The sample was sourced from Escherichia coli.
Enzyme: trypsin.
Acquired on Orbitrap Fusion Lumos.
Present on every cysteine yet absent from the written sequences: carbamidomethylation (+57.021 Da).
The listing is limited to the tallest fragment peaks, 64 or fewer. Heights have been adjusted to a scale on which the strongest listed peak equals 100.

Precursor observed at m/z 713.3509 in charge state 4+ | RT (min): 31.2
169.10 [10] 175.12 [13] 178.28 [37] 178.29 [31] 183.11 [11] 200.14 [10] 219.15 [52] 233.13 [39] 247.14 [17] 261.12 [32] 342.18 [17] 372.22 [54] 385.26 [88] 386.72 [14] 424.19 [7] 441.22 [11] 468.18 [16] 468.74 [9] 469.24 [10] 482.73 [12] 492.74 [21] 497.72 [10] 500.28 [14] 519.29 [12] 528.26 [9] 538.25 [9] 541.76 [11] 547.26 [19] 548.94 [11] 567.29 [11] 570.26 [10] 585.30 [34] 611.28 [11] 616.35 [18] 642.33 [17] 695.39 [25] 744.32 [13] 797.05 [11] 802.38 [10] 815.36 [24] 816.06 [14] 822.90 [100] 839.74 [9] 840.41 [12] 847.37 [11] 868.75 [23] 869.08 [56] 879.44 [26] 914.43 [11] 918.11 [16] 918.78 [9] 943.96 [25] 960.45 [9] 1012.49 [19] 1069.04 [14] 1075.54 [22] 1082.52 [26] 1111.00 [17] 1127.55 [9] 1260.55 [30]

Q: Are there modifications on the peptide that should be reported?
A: Negative.

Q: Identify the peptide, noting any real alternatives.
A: VFSAGHDIHELPSGGRDPLSYDDPLR
P(correct): 99%

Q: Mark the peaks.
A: y(1) = 175.12 | y(3) = 385.26 | y(4) = 500.28 | y(9) = 1075.54 | y(15)^2 = 822.90 | y(15)^3 = 548.94 | y(16)^2 = 879.44 | y(17)^2 = 943.96 | y(18)^2 = 1012.49 | y(19)^2 = 1069.04 | y(21)^3 = 797.05 | y(22)^3 = 816.06 | y(23)^3 = 839.74 | y(24)^3 = 868.75 | b(2) = 247.14 | b(9)^2 = 482.73 | b(10)^2 = 547.26 | b(10)-H2O^2 = 538.25 | a(2) = 219.15 | internal PSGGRD = 570.26 | y(24)^3 isotope = 869.08

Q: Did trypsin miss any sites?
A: After R16; 1 in total.

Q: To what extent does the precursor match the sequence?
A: Taking 713.3506 as the calculated m/z, the error equals +0.4 ppm.